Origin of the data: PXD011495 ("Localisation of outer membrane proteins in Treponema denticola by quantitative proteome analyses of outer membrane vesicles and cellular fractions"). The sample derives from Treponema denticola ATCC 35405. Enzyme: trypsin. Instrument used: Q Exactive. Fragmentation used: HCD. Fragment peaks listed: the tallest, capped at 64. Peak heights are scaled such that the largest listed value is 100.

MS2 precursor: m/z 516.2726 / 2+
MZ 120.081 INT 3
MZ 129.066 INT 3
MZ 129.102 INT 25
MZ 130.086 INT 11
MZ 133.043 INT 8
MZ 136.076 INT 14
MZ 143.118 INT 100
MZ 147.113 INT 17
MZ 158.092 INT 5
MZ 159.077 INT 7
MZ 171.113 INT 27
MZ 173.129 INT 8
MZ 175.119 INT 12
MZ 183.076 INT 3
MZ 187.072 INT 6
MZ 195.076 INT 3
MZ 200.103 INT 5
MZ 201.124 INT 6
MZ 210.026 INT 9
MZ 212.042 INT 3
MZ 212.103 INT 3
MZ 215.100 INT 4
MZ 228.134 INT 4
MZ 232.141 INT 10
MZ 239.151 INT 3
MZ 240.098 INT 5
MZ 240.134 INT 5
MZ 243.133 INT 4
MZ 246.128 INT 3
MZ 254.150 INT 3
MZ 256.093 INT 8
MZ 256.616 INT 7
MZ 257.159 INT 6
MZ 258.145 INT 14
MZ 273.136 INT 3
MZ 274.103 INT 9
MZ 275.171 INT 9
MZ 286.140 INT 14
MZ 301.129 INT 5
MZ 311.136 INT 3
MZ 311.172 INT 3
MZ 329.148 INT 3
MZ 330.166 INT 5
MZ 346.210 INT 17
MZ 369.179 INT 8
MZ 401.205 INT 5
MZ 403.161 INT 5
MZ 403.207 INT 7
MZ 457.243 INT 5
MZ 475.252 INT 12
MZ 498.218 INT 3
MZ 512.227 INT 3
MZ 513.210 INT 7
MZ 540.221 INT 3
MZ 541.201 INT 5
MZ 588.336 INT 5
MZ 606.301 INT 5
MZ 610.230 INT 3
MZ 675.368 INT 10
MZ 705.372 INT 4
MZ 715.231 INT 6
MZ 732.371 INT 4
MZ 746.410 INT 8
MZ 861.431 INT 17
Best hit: AVDASIEAQK
Chance of being right: 0.99
PTMs: none
Mass error: +1.1 ppm
Protein match: Adenylate/guanylate cyclase catalytic domain protein (TDE_0205, Q73R86)
Species: Treponema denticola
Observed mass: 1030.531 Da
Peak identities:
MZ 120.081 INT 3 unknown
MZ 129.066 INT 3 unknown
MZ 129.102 INT 25 y1-H2O
MZ 130.086 INT 11 y1-NH3
MZ 133.043 INT 8 unknown
MZ 136.076 INT 14 unknown
MZ 143.118 INT 100 a2
MZ 147.113 INT 17 y1
MZ 158.092 INT 5 unknown
MZ 159.077 INT 7 int. AS
MZ 171.113 INT 27 b2
MZ 173.129 INT 8 int. SI-CO
MZ 175.119 INT 12 unknown
MZ 183.076 INT 3 unknown
MZ 187.072 INT 6 int. DA
MZ 195.076 INT 3 unknown
MZ 200.103 INT 5 int. AQ
MZ 201.124 INT 6 int. SI
MZ 210.026 INT 9 unknown
MZ 212.042 INT 3 unknown
MZ 212.103 INT 3 unknown
MZ 215.100 INT 4 unknown
MZ 228.134 INT 4 unknown
MZ 232.141 INT 10 unknown
MZ 239.151 INT 3 unknown
MZ 240.098 INT 5 unknown
MZ 240.134 INT 5 unknown
MZ 243.133 INT 4 int. IE
MZ 246.128 INT 3 unknown
MZ 254.150 INT 3 unknown
MZ 256.093 INT 8 int. DAS-H2O
MZ 256.616 INT 7 unknown
MZ 257.159 INT 6 y2-H2O
MZ 258.145 INT 14 a3
MZ 273.136 INT 3 unknown
MZ 274.103 INT 9 int. DAS
MZ 275.171 INT 9 y2
MZ 286.140 INT 14 b3
MZ 301.129 INT 5 unknown
MZ 311.136 INT 3 int. EAQ-H2O
MZ 311.172 INT 3 unknown
MZ 329.148 INT 3 int. EAQ
MZ 330.166 INT 5 int. SIE
MZ 346.210 INT 17 y3
MZ 369.179 INT 8 unknown
MZ 401.205 INT 5 int. ASIE
MZ 403.161 INT 5 unknown
MZ 403.207 INT 7 unknown
MZ 457.243 INT 5 y4-H2O
MZ 475.252 INT 12 y4
MZ 498.218 INT 3 unknown
MZ 512.227 INT 3 unknown
MZ 513.210 INT 7 unknown
MZ 540.221 INT 3 unknown
MZ 541.201 INT 5 unknown
MZ 588.336 INT 5 y5
MZ 606.301 INT 5 unknown
MZ 610.230 INT 3 unknown
MZ 675.368 INT 10 y6
MZ 705.372 INT 4 unknown
MZ 715.231 INT 6 unknown
MZ 732.371 INT 4 unknown
MZ 746.410 INT 8 y7
MZ 861.431 INT 17 y8